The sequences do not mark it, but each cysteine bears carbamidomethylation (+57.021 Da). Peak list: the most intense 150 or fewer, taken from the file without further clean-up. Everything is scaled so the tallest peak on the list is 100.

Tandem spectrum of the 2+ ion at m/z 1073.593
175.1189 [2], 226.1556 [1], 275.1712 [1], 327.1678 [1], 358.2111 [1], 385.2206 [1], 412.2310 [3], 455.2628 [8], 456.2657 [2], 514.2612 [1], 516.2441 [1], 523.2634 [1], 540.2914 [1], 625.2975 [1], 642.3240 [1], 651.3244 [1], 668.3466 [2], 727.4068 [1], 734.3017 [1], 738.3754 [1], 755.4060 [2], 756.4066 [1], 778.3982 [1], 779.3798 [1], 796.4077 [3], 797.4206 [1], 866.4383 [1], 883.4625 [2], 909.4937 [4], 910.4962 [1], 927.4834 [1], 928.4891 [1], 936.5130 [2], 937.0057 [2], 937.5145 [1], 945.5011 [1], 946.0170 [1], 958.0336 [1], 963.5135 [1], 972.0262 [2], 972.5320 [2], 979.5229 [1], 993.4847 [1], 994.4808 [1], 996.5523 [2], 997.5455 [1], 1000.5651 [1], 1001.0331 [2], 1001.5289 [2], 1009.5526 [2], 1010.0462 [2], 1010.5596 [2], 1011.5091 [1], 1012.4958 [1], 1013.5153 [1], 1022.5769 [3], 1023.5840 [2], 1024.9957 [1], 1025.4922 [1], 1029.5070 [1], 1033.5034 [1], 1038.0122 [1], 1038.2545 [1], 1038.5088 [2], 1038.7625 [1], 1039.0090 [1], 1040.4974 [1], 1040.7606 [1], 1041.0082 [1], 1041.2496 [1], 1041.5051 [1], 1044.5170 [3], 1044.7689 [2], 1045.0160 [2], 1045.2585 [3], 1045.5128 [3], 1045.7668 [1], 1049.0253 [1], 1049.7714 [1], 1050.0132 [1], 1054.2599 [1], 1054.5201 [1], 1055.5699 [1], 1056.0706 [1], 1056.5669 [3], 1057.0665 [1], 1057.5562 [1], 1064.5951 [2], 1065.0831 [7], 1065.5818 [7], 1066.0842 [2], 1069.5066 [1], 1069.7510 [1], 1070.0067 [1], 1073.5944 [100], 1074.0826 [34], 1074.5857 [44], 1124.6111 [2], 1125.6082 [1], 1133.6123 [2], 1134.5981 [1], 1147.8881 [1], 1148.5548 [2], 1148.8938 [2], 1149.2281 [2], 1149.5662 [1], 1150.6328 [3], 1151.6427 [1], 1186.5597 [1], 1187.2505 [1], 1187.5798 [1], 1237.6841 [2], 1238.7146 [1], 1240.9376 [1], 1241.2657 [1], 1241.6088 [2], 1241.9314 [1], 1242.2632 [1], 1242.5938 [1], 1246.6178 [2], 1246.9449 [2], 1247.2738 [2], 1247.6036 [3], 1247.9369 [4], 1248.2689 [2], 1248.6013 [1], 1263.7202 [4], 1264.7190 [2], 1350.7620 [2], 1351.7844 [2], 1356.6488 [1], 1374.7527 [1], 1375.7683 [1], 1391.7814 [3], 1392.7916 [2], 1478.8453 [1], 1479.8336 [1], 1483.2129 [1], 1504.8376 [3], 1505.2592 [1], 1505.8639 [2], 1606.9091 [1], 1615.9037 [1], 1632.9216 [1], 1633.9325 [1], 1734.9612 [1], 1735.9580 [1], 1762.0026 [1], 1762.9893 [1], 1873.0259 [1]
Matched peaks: 275.1712 y(3); 385.2206 b(3); 412.2310 y(4); 514.2612 b(4); 523.2634 y(5)-NH3; 540.2914 y(5); 625.2975 b(5)-NH3; 642.3240 b(5); 651.3244 y(6)-NH3; 668.3466 y(6); 727.4068 a(6); 738.3754 b(6)-NH3; 755.4060 b(6); 756.4066 b(6) M+1; 779.3798 y(7)-NH3; 796.4077 y(7); 866.4383 b(7)-NH3; 883.4625 b(7); 909.4937 y(8); 910.4962 y(8) M+1; 936.5130 b(15)^2; 937.0057 y(16)-NH3^2; 937.5145 y(16)-NH3^2 M+1; 945.5011 y(16)^2; 963.5135 b(16)-NH3^2; 972.0262 b(16)^2; 972.5320 b(16)^2 M+1; 979.5229 b(8)-NH3; 996.5523 b(8); 1001.0331 y(17)-NH3^2; 1001.5289 y(17)-NH3^2 M+1; 1009.5526 y(17)^2; 1010.0462 y(17)^2 M+1; 1022.5769 y(9); 1023.5840 y(9) M+1; 1064.5951 precursor-H2O^2; 1065.0831 precursor-NH3^2; 1065.5818 precursor-NH3^2 M+1; 1066.0842 precursor-NH3^2 M+2; 1073.5944 precursor^2; 1124.6111 b(9); 1125.6082 b(9) M+1; 1133.6123 y(10)-NH3; 1150.6328 y(10); 1151.6427 y(10) M+1; 1237.6841 b(10); 1263.7202 y(11); 1264.7190 y(11) M+1; 1350.7620 b(11); 1374.7527 y(12)-NH3; 1391.7814 y(12); 1392.7916 y(12) M+1; 1478.8453 b(12); 1504.8376 y(13); 1606.9091 b(13); 1615.9037 y(14)-NH3; 1632.9216 y(14); 1633.9325 y(14) M+1; 1734.9612 b(14); 1735.9580 b(14) M+1; 1873.0259 y(16)-NH3
Match: KQQEQLQLQLLQQQHAGK
Confidence: confident
Modified residues: none | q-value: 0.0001 | Observed mass: 2145.171 Da

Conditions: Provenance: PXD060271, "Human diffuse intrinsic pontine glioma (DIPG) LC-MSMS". Taxonomy: Homo sapiens. Digestion: trypsin. MS instrument: Q Exactive HF | fragmentation: HCD.